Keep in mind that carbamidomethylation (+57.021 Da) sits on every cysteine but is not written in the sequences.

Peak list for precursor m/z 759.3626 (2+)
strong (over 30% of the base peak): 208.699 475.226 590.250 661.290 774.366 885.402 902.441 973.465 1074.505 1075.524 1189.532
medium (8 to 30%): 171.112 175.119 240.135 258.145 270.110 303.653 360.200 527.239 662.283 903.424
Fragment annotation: 175.119 is y1 +R, 360.200 is y3 +AN, 475.226 is y4 +D, 590.250 is y5 +D, 661.290 is y6 +A, 774.366 is y7 +L, 902.441 is y8 +Q, 973.465 is y9 +A, 1074.505 is y10 +T, 1189.532 is y11 +D, 171.112 is b2 +LG, 258.145 is b3 +S, 885.402 is y8-NH3, 240.135 is b3-H2O, 527.239 is b6-H2O
Matches:
* LGSADTAQLADDANR (confidence 99%)
Elemental formula: C60H100N20O26 | Error: -0.7 ppm | Precursor neutral mass: 1516.711 Da

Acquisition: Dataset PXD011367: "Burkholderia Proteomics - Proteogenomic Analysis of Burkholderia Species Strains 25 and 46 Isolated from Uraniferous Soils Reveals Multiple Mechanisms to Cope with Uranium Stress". The sample derives from Burkholderia sp. H5.7(2011). Cell pellets lysed in SDS buffer with freeze-thaw and bead beating; SDS-PAGE lanes cut into four sections, in-gel trypsin digestion; nanoLC C18 60 min gradient, Q Exactive HF data-dependent MS/MS; three technical replicates. Sample conditions: strain: SRS-46; genome: SAMN08567954; material: cells; treatment: uranyl nitrate; dose: 1000 µM uranium; time: 1 day; medium: 4 M medium with 0.04% yeast extract. Cleavage enzyme: trypsin.